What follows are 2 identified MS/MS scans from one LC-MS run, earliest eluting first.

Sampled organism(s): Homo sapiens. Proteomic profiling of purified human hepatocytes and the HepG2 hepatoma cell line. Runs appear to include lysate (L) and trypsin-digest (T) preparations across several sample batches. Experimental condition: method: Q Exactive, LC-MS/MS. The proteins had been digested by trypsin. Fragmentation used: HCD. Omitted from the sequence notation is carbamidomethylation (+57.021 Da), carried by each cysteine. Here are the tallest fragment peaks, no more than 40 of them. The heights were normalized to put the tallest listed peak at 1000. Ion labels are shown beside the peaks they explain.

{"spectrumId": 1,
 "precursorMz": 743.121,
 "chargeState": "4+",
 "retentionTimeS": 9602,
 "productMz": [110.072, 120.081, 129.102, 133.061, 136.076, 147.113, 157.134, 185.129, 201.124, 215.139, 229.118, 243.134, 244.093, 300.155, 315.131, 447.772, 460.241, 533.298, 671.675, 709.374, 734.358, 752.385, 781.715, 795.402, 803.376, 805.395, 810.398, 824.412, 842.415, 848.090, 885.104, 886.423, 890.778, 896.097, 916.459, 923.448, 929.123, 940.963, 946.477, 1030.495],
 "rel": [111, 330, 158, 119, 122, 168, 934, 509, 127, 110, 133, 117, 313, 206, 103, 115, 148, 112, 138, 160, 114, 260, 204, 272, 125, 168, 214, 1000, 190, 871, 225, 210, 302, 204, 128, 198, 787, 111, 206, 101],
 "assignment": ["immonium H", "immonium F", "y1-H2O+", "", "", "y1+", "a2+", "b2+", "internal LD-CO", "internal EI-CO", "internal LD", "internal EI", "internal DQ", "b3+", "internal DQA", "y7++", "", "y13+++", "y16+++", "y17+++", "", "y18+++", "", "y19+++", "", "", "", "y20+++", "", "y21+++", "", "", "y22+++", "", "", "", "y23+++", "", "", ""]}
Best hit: ALDQASEEIWNDFREAAEAHRQVRK (0.90)
Calculated mass: 2968.4540 Da

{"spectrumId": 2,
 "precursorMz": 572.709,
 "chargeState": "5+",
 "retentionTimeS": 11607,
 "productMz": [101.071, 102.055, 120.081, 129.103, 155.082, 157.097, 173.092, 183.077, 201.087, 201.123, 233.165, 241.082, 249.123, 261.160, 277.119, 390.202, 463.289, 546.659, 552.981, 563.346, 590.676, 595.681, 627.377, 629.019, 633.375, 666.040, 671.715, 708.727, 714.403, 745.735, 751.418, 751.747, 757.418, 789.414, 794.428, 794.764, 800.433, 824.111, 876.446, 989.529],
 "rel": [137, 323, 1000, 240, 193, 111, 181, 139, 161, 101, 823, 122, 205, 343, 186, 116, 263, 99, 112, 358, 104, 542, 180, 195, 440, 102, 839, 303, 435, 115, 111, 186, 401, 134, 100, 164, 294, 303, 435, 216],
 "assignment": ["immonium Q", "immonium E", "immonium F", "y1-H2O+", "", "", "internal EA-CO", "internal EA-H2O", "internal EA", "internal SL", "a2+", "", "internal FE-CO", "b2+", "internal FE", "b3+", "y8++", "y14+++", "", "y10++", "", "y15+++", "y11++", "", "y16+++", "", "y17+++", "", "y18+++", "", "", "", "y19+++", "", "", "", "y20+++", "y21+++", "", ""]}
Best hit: LFEAEEQDLFRDIQSLPRNAALRK (0.99)
Calculated mass: 2858.5039 Da